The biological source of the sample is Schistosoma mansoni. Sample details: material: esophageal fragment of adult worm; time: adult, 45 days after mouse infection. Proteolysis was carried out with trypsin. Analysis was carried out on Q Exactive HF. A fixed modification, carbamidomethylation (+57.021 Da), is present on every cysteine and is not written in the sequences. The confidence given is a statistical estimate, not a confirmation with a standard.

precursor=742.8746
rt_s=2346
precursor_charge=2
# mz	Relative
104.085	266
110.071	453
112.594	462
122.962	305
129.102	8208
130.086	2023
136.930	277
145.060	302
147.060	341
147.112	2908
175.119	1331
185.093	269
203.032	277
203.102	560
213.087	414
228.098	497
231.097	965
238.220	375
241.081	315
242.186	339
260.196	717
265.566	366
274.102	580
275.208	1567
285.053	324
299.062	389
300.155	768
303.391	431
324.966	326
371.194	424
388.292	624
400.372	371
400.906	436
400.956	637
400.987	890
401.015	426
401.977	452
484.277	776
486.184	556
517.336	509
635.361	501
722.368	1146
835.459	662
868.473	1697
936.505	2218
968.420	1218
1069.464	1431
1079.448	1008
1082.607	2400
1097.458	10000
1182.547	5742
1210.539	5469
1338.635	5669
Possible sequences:
* DGTETITVEELKK with a sodium ion in place of a proton (+21.982 Da); the site is not settled - fairly high
Source protein: Sm 20.8 (Sm 20.8, P91804)
Organism: Schistosoma mansoni
Measured neutral mass: 1483.735 Da
Fragment matches:
129.102  y1-H2O+
130.086  y1-NH3+
145.060  a2+
147.112  y1+
203.102  internal TE-CO
213.087  internal TE-H2O
231.097  internal TE
242.186  internal LK
274.102  b3+
275.208  y2+
388.292  y3+
486.184  b5-H2O+
517.336  y4+
868.473  y7+
968.420  b9+
1069.464  a10+
1079.448  b10-H2O+
1082.607  y9+
1097.458  b10+
1182.547  a11+
1210.539  b11+
1338.635  b12+